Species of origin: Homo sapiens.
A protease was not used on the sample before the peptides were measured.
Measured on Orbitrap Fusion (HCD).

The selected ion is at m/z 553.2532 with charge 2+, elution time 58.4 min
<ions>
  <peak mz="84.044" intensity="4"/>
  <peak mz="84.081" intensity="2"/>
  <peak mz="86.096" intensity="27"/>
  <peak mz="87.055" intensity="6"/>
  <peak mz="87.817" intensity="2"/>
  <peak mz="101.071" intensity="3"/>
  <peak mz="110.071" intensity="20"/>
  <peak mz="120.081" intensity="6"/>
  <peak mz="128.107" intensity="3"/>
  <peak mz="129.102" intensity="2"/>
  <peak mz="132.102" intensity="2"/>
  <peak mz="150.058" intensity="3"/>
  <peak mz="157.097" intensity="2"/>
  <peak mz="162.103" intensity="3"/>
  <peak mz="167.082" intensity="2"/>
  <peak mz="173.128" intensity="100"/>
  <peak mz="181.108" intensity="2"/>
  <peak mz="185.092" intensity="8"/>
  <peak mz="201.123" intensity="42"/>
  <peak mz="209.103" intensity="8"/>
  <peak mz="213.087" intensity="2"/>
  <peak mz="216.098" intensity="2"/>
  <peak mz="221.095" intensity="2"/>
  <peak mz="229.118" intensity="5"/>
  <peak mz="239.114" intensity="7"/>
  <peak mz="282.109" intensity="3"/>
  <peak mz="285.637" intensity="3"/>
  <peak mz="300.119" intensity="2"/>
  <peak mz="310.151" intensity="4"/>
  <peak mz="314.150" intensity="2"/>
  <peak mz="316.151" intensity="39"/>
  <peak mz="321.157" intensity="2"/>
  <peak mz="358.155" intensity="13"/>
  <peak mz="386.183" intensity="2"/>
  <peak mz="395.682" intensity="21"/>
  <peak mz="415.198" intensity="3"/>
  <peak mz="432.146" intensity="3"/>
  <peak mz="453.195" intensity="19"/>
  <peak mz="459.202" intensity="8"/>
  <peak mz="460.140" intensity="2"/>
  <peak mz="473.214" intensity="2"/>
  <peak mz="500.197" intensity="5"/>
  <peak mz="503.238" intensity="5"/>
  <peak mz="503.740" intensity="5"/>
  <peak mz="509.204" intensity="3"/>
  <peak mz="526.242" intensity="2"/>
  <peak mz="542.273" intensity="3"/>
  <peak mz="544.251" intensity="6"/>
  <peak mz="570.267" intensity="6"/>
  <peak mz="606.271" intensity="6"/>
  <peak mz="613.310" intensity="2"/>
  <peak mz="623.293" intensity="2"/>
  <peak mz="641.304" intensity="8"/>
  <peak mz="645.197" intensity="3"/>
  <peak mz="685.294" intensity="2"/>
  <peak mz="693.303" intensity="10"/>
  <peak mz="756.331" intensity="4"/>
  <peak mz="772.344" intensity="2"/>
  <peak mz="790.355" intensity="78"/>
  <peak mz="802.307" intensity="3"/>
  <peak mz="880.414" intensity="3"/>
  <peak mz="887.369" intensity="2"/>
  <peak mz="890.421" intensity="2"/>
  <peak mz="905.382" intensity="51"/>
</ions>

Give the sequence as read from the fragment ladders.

Neutral precursor mass: 1104.492 Da, from m/z 553.2532 at charge 2+.

y ions in order from the C-terminus, measured from water plus a proton (19.018):
y1 150.058: +131.040 = M
y2 221.095: +71.037 = A
y3 358.155: +137.060 = H
y4 459.202: +101.047 = T
y5 606.271: +147.069 = F
y6 693.303: +87.032 = S
y7 790.355: +97.052 = P
y8 905.382: +115.027 = D
Interval from the last y ion to the full peptide (MH+): 200.12 = a gap that fits L/I + S, or T + V (order open)

Series: b; read from: N-terminus; start: a proton (1.007):
b2 201.123: +200.116 = a gap that fits L/I + S, or T + V (order open)
b3 316.151: +115.028 = D

Together the steps give {200.116}DPSFTHAM, with each open stretch written as its mass.

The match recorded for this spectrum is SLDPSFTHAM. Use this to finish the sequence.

200.116: SL, 200.116 by calculation
The whole peptide comes to 1104.491 Da, against 1104.492 measured.

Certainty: 99%
Annotated peaks:
- y1, 150.058
- y2, 221.095
- y3, 358.155
- y4, 459.202
- y5, 606.271
- y6, 693.303
- y7, 790.355
- y7++, 395.682
- y8, 905.382
- y8++, 453.195
- b2, 201.123
- b3, 316.151
- y7-H2O, 772.344
- y8-H2O, 887.369
- a2, 173.128
- p-H2O++, 544.251
- int. PS-CO, 157.097
- int. PS-H2O, 167.082
- int. HA-CO, 181.108
- int. PS, 185.092
- int. HA, 209.103
- int. DP, 213.087
- int. LD, 229.118
- int. TH, 239.114
- int. DPS-H2O, 282.109
- int. DPS, 300.119
- int. THA, 310.151
- int. FTH, 386.183
- int. SFTH, 473.214
- int. PSFTH, 570.267
- int. PSFTHA, 641.304
- immonium L/I, 86.096
- immonium H, 110.071
- immonium F, 120.081